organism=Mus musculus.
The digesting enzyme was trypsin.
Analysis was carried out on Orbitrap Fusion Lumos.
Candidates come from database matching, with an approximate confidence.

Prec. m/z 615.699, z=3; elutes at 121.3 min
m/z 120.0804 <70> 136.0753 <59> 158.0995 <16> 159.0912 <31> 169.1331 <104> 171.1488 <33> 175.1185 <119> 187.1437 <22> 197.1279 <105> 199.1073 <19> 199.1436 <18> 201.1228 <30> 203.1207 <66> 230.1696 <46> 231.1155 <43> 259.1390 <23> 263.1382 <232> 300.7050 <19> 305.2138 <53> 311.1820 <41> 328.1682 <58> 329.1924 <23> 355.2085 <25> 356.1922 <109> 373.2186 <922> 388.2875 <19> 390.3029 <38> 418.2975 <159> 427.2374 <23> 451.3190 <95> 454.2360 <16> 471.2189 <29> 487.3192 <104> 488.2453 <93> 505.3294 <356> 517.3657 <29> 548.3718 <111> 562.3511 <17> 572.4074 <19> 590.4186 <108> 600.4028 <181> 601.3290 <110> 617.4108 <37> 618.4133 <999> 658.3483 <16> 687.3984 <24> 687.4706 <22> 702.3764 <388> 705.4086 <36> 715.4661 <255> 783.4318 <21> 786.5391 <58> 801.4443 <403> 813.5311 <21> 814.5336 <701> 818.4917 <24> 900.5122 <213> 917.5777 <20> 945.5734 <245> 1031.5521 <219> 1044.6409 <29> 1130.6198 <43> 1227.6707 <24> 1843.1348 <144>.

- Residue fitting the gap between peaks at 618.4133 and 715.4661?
  A residue mass of 97.0528, that of proline (P), matches the observed gap of 97.0528.

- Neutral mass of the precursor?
  Using (m/z − 1.00728) × 3, the mass is 1844.075 Da.

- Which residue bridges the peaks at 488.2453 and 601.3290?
  The difference is 113.0837, which corresponds to leucine or isoleucine (L/I), residue mass 113.0841.

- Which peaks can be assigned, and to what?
  - y1, 175.1185
- y3, 373.2186
- y4, 488.2453
- y5, 601.3290
- y6, 702.3764
- y7, 801.4443
- y8, 900.5122
- y9, 1031.5521
- y10, 1130.6198
- y11, 1227.6707
- b1, 418.2975
- b2, 505.3294
- b3, 618.4133
- b4, 715.4661
- b5, 814.5336
- b6, 945.5734
- b7, 1044.6409
- y2-NH3, 259.1390
- y3-H2O, 355.2085
- y3-NH3, 356.1922
- y4-NH3, 471.2189
- y7-H2O, 783.4318
- b2-H2O, 487.3192
- b3-H2O, 600.4028
- a1, 390.3029
- a3, 590.4186
- a4, 687.4706
- a5, 786.5391
- a6, 917.5777
- internal-PV-CO, 169.1331
- internal-VV-CO, 171.1488
- internal-PV, 197.1279
- internal-PT, 199.1073
- internal-VV, 199.1436
- internal-SI, 201.1228
- internal-VM-CO, 203.1207
- internal-VM, 231.1155
- internal-PVM, 328.1682
- internal-PVMV, 427.2374
- whole tag, 305.2138

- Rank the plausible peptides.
  1. (+304.21)-LSIPVMVVTLDPTR - 0.99